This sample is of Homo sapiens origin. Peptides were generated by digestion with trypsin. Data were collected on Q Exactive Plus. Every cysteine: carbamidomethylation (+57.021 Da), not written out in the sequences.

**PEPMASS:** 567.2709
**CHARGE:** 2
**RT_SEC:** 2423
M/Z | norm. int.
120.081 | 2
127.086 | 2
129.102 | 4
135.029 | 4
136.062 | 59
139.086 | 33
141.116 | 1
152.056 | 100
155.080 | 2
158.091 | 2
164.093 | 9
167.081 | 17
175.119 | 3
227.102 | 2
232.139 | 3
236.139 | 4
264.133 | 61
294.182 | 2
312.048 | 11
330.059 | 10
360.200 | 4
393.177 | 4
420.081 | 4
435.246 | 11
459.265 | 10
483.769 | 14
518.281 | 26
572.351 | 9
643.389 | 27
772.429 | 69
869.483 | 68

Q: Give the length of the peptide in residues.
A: Its length is 10 residues.

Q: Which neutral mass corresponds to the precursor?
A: Computed: 1132.527 Da. Method: (m/z − 1.00728) × 2.

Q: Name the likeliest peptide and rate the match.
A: S[Phospho]PPEALVQGR
P(correct): 0.99

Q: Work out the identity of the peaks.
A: y1-NH3 (158.091), b2-H3PO4 (167.081), y1 (175.119), internal PE (227.102), y2 (232.139), b3-H3PO4 (264.133), y3 (360.200), b4-H3PO4 (393.177), y8 2+ (435.246), y4 (459.265), y9 2+ (483.769), precursor-H3PO4 2+ (518.281), y5 (572.351), y6 (643.389), y7 (772.429), y8 (869.483)